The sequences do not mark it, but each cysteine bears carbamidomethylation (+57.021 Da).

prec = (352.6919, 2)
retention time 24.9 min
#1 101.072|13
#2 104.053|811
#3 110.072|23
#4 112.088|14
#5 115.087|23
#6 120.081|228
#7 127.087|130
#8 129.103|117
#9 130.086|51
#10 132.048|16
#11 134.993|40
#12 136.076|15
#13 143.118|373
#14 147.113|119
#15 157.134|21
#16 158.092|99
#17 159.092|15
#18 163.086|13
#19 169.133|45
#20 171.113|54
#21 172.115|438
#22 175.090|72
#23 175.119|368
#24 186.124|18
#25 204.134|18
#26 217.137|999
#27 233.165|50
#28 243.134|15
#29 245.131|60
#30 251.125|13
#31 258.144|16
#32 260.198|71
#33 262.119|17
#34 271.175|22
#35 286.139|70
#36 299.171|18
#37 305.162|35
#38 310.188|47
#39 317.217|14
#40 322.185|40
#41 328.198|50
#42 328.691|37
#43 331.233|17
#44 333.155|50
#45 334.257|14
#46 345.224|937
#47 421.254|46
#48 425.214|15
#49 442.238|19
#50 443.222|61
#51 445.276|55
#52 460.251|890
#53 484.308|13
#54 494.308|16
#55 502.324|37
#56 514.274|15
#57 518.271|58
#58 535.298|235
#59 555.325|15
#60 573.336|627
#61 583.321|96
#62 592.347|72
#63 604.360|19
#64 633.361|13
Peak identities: 147.113 y1 +K, 204.134 y2 +G, 573.336 y6, 251.125 b5^2, 129.103 y1-H2O, 130.086 y1-NH3, 186.124 y2-H2O, 555.325 y6-H2O, 104.053 imm M
Peptide call: MPKSGGK
How sure: 0.75
Next best: none
Neutral mass: 703.369 Da

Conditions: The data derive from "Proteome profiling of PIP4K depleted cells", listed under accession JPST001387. The sample originates from Homo sapiens. Conditions of this sample: strain: U2OS; material: cells. Proteolytic enzyme: trypsin. Instrument = Q Exactive.